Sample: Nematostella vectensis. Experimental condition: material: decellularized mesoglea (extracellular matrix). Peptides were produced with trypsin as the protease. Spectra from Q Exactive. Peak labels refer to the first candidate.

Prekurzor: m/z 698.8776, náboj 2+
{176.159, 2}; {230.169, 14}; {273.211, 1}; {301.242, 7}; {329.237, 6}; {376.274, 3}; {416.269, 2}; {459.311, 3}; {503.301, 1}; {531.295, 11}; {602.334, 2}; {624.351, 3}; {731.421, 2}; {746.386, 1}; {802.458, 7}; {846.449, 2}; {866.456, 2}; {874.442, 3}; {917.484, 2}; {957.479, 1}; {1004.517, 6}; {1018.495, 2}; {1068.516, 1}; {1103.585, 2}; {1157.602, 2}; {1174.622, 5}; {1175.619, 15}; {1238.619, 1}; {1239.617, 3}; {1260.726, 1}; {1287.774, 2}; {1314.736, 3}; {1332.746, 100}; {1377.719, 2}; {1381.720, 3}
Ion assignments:
376.27,y1
866.46,y6
1068.52,y8
329.24,b1
416.27,b2
531.30,b3
602.33,b4
746.39,b6
874.44,b7
459.31,y2-CH4SO
731.42,y5-CH4SO
802.46,y6-CH4SO
917.48,y7-CH4SO
1004.52,y8-CH4SO
957.48,b8-CH4SO
301.24,a1
503.30,a3
846.45,a7
230.17,tag ion
Best match: (tmt)-VSDASGQM(ox)K(tmt) (0.99)
Mods: a TMT 6/10/11-plex tag on the N-terminus, oxidation on M8 and a TMT 6/10/11-plex tag on K9
Formula: C52[13C]8H103N13[15N]2O20S
Calculated monoisotopic mass: 1395.7434 Da
Mass error: -1.9 ppm
Bonds covered: 7 of 8
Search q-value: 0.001
Protein: Gelsolin-like domain-containing protein (NEMVEDRAFT_v1g177729, A7RGU9)
Location: 277-285
Taxon: Nematostella vectensis
Order not shown by the fragments: S5-G6